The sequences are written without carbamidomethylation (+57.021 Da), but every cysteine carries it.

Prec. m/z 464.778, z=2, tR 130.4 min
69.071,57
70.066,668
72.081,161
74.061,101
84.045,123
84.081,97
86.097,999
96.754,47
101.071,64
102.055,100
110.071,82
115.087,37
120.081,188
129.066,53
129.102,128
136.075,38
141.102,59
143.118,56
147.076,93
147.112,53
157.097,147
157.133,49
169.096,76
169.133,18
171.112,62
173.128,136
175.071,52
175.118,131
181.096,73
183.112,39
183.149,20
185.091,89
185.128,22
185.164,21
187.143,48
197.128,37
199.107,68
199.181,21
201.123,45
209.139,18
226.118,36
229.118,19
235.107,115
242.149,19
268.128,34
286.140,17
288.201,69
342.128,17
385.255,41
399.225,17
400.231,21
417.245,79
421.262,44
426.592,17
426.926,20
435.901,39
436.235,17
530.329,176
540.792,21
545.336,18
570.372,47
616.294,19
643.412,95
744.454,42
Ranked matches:
- SPTLIIER (almost certain)
Calculated monoisotopic mass: 927.5389 Da
Bonds covered: 6 of 7
Neutral mass: 927.541 Da
Labelled peaks:
- immonium P, 70.066
- immonium T, 74.061
- immonium E-H2O, 84.045
- immonium L/I, 86.097
- immonium E, 102.055
- a2, 157.097
- int PT-CO, 171.112
- y1, 175.118
- int PT-H2O, 181.096
- b2, 185.091
- int PT, 199.107
- b3-H2O, 268.128
- b3, 286.140
- b4, 399.225
- y3, 417.245
- y7++, 421.262
- y4, 530.329
- y5, 643.412
- y6, 744.454

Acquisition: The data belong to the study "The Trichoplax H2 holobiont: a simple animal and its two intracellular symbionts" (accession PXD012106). Sample species: Trichoplax sp. H2. Proteolytic enzyme: trypsin. MS2 spectra: HCD, acquired on Q Exactive.